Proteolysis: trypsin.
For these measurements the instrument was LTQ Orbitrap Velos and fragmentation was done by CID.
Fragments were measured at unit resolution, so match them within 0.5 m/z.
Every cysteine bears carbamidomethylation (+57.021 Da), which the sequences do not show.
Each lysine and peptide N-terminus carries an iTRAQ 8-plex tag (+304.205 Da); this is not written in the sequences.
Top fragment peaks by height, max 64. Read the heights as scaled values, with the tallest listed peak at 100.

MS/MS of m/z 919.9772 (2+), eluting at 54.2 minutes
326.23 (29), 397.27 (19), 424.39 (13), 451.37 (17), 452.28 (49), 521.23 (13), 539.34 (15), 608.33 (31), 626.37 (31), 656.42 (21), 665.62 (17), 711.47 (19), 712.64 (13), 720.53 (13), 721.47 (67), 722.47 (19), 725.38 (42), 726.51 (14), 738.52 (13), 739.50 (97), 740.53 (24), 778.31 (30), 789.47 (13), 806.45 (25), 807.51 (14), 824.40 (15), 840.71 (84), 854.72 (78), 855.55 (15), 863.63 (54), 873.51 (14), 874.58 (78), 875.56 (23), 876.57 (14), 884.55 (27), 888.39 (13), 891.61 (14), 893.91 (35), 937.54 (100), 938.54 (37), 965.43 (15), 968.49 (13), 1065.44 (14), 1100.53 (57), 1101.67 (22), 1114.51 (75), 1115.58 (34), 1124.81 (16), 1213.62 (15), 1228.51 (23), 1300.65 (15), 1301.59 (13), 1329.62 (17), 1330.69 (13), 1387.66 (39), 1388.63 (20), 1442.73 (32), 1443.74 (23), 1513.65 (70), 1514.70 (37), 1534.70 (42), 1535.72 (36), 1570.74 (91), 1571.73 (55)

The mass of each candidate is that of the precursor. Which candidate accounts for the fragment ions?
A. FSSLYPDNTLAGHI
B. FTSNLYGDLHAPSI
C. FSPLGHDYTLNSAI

FSSLYPDNTLAGHI, choice A. Matched b and y fragment ions: 20 for A, 4 for B and 6 for C.

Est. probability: 99%
Fragment assignments:
m/z 326.23: y3
m/z 397.27: y4
m/z 424.39: a1
m/z 452.28: b1
m/z 521.23: b2-H2O
m/z 539.34: b2
m/z 608.33: b3-H2O
m/z 626.37: b3
m/z 711.47: a4
m/z 721.47: b4-H2O
m/z 722.47: b4-H2O iso1
m/z 725.38: y7
m/z 726.51: y7 iso1
m/z 739.50: b4
m/z 740.53: b4 iso1
m/z 854.72: b13++
m/z 884.55: b5-H2O
m/z 937.54: y9
m/z 938.54: y9 iso1
m/z 1100.53: y10
m/z 1101.67: y10 iso1
m/z 1114.51: b7
m/z 1115.58: b7 iso1
m/z 1213.62: y11
m/z 1228.51: b8
m/z 1300.65: y12
m/z 1301.59: y12 iso1
m/z 1329.62: b9
m/z 1330.69: b9 iso1
m/z 1387.66: y13
m/z 1388.63: y13 iso1
m/z 1442.73: b10
m/z 1443.74: b10 iso1
m/z 1513.65: b11
m/z 1514.70: b11 iso1
m/z 1570.74: b12
m/z 1571.73: b12 iso1